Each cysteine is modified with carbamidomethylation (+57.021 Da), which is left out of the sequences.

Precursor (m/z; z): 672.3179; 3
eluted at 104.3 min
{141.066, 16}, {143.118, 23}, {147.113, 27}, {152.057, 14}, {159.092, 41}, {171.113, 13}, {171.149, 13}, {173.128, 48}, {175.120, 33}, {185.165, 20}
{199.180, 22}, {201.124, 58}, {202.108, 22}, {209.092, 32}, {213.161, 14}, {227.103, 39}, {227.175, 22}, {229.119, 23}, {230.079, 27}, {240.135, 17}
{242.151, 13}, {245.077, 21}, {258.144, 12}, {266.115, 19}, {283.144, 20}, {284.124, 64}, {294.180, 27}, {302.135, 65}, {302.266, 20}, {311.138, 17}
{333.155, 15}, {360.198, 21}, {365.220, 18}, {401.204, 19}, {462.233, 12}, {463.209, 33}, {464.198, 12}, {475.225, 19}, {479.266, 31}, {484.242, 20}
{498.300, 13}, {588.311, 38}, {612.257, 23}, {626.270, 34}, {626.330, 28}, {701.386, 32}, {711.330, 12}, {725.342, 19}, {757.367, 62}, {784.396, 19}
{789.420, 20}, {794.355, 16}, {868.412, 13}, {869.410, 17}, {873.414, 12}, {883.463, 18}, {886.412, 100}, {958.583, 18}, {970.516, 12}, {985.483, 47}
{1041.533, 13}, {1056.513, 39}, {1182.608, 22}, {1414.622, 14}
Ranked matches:
1. (+42.01)-TTGVTVNDEAVEMFNAFK | very high
PTMs: acetylation on the N-terminus
Elemental formula: C88H135N21O31S
Calculated monoisotopic mass: 2013.9354 Da
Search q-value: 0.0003
Source protein: ADF-H domain-containing protein (Esi_0349_0021, D7FYP5)
Position in protein: 2-19
Taxon: Ectocarpus siliculosus
Measured neutral mass: 2013.932 Da
Order not fixed by the main ion series: T1-G3, T5-V6, N7-E9
Marked peaks: 147.11 -> y1 | 294.18 -> y2 | 365.22 -> y3 | 479.27 -> y4 | 240.14 -> y4 2+ | 626.33 -> y5 | 757.37 -> y6 | 886.41 -> y7 | 985.48 -> y8 | 1056.51 -> y9 | 1414.62 -> y12 | 302.14 -> b3 | 401.20 -> b4 | 462.23 -> y4-NH3 | 868.41 -> y7-H2O | 227.10 -> b2-H2O | 284.12 -> b3-H2O | 484.24 -> b5-H2O | 258.14 -> int. TGV | 333.16 -> int. FNA | 464.20 -> int. MFNA

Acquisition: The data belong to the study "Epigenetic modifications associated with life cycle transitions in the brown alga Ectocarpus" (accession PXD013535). This one is from Ectocarpus siliculosus. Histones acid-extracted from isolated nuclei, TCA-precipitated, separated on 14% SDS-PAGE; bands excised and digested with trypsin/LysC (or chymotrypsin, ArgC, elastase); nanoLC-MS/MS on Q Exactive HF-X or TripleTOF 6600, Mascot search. Experimental condition: strain: Ec32; material: histones from isolated nuclei; extract: acid-extracted histones, SDS-PAGE gel band, protease digest. Proteolytic enzyme: trypsin. Spectra were recorded on Q Exactive HF-X using HCD fragmentation.